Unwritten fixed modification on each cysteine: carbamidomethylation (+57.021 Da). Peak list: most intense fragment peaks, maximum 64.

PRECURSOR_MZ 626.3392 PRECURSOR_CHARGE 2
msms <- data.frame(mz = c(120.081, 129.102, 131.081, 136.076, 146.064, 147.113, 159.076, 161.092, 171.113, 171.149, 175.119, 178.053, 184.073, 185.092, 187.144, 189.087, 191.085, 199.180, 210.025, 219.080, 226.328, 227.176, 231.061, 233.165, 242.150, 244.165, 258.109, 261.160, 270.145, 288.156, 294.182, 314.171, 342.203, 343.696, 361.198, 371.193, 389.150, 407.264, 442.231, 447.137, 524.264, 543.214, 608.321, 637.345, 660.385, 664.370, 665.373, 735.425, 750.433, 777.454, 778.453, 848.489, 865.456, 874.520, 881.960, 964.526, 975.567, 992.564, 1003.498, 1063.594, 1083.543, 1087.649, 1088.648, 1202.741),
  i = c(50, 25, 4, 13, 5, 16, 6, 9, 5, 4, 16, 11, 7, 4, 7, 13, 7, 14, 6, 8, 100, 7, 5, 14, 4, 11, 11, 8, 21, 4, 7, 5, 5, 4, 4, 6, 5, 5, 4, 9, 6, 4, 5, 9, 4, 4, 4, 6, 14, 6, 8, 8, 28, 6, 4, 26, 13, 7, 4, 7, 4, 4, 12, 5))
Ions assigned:
- 865.456: y6
- 964.526: y7
- 270.145: b3-H2O
- 175.119: y1
- 750.433: y5
- 189.087: b2
- 136.076: imm Y
- 637.345: y4
- 161.092: a2
- 1063.594: y8
- 524.264: y3
- 342.203: int(DLL)
- 314.171: int(VVD)
- 361.198: y2
- 288.156: b3
Candidate: TSVVDLLYWR
Confidence in the match: 99%
Modified residues: none
Formula: C59H90N14O16
Monoisotopic mass: 1250.6659 Da
Error: -1.7 ppm
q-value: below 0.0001
Source protein: Reticulon-4 (Rtn4, Q9JK11)
Protein positions: 974-983
Measured neutral mass: 1250.664 Da

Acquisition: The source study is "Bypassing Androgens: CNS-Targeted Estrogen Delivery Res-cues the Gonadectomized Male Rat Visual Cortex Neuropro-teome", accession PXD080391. The sample analysed here came from Rattus norvegicus. Peptides were produced with trypsin as the protease. The experiment used Orbitrap Exploris 480 as its mass spectrometer.